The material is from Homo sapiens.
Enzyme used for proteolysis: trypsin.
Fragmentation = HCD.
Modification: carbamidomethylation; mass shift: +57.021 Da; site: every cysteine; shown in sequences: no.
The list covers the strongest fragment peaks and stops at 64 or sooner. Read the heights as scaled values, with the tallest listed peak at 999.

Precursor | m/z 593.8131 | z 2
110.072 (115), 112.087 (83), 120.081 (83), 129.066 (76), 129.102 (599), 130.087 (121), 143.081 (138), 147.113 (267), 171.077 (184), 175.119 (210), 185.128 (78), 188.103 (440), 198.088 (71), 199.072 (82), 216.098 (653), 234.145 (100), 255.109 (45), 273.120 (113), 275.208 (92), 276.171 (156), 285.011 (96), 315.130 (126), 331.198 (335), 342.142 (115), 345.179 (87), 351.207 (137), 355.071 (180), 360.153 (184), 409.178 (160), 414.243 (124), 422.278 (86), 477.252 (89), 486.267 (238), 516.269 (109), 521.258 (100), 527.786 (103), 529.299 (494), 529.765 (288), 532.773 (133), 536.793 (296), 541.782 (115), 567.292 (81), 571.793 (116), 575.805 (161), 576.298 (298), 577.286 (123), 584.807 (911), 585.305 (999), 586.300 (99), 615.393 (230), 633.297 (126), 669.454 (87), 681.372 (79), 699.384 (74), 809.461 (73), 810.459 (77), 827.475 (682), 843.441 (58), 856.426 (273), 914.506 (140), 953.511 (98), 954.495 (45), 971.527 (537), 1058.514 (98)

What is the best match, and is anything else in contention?
NTGSPDRKPSK (very strong)

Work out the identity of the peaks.
  585.31 parent-17^2+
  584.81 parent-18^2+
  827.48 y7
  216.10 b2
  129.10 y1-18
  971.53 y9
  188.10 a2
  331.20 y3
  536.79 y10^2+
  856.43 b8
  147.11 y1
  486.27 y9^2+
  615.39 y5
  360.15 b4
  914.51 y8
  414.24 y7^2+
  130.09 y1-17
  342.14 b4-18
  273.12 b3
  527.79 y10-18^2+
  234.15 y2
  953.51 y9-18
  112.09 imm(R-17)
  199.07 b2-17
  681.37 internal PDRKPS
  809.46 y7-18
  198.09 b2-18
  954.50 y9-17
  255.11 b3-18

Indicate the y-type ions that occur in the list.
y1, y2, y3, y5, y7, y8, y9 and y10.